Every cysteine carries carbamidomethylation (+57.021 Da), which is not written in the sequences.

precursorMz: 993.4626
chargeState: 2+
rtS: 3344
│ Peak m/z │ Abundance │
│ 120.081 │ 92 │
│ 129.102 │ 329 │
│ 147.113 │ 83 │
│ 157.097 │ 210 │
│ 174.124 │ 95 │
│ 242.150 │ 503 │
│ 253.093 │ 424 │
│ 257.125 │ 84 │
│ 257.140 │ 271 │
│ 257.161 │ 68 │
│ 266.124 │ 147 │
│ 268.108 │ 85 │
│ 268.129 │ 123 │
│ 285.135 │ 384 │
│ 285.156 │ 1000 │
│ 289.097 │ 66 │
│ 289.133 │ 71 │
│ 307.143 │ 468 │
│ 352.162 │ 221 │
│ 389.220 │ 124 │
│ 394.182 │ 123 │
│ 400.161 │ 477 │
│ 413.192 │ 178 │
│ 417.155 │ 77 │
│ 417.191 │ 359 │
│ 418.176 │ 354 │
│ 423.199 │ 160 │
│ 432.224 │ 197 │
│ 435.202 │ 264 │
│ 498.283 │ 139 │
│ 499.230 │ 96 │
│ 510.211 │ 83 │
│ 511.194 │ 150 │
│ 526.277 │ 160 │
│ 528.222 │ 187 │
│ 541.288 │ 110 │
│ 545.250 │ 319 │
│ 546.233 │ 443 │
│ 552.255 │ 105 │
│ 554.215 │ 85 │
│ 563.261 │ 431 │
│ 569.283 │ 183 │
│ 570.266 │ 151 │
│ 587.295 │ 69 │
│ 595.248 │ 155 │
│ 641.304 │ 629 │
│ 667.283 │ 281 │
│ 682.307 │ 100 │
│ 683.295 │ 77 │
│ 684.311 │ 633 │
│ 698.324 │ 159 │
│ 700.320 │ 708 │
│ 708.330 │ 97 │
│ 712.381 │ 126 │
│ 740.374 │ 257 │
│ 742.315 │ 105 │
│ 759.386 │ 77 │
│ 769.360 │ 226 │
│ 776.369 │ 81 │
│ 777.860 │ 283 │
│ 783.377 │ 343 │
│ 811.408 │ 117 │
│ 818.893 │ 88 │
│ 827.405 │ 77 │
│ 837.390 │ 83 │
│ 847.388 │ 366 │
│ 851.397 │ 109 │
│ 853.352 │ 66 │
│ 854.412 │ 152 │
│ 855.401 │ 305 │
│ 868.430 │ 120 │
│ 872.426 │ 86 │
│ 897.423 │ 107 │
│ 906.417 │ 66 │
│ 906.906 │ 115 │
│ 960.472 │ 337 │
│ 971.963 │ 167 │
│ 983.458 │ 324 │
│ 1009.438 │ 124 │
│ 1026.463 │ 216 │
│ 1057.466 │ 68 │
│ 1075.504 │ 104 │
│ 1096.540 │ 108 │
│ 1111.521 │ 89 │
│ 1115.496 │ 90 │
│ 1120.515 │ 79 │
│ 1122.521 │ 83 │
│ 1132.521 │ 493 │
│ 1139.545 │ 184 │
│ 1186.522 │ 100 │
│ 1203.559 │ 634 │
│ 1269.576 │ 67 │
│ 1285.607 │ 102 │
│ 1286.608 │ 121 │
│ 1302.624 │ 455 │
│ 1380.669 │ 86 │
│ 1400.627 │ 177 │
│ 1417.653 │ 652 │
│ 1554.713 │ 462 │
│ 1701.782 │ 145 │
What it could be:
* [+43.0058]-LQFHDVAGDIFHQQCK (90%)
Molecular formula: C87H128N26O26S
Explained intensity: 75%
Cleavages seen: 15 of 15
Species: Homo sapiens
Observed mass: 1984.911 Da
Residues the ladder does not order: none
Marked peaks: imm. F at 120.081, a1+ at 129.102, y1+ at 147.113, b1+ at 157.097, internal HD at 253.093, internal QQ at 257.125, internal FH-CO at 257.140, a2+ at 257.161, internal HQ at 266.124, b2-NH3+ at 268.129, internal FH at 285.135, b2+ at 285.156, internal QC at 289.097, y2-H2O+ at 289.133, y2+ at 307.143, internal HDV at 352.162, internal HQQ at 394.182, internal FHD at 400.161, internal QFH at 413.192, internal QQC at 417.155, y3-H2O+ at 417.191, y3-NH3+ at 418.176, internal HDVA at 423.199, b3+ at 432.224, y3+ at 435.202, internal FHDV at 499.230, internal IFHQ at 526.277, internal QFHD at 528.222, a4+ at 541.288, y4-H2O+ at 545.250, y4-NH3+ at 546.233, b4-NH3+ at 552.255, internal HQQC at 554.215, y4+ at 563.261, b4+ at 569.283, b5-NH3+ at 667.283, y5-NH3+ at 683.295, b5+ at 684.311, y5+ at 700.320, b13++ at 776.369, y13++ at 777.860, b6+ at 783.377, b7-NH3+ at 837.390, y6+ at 847.388, y14++ at 851.397, b7+ at 854.412, y15-H2O++ at 906.417, y15-NH3++ at 906.906, y7+ at 960.472, b9-NH3+ at 1009.438, b9+ at 1026.463, y8+ at 1075.504, y9-NH3+ at 1115.496, b10-NH3+ at 1122.521, y9+ at 1132.521, b10+ at 1139.545, y10-NH3+ at 1186.522, y10+ at 1203.559, y11-NH3+ at 1285.607, b11+ at 1286.608, y11+ at 1302.624, y12-NH3+ at 1400.627, y12+ at 1417.653, y13+ at 1554.713, y14+ at 1701.782

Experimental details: Species sampled: Homo sapiens. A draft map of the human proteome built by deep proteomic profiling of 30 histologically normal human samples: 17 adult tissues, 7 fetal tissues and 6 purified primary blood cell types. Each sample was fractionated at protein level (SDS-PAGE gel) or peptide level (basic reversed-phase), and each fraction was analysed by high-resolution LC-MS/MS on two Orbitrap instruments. Sample conditions: clinical group: histologically normal; time: adult; material: natural killer cells; extract: basic reversed-phase peptide fractionation; method: basic reversed-phase fractionation, LTQ Orbitrap Elite; fraction: 19. Digestion was done with trypsin. Dissociation method: HCD.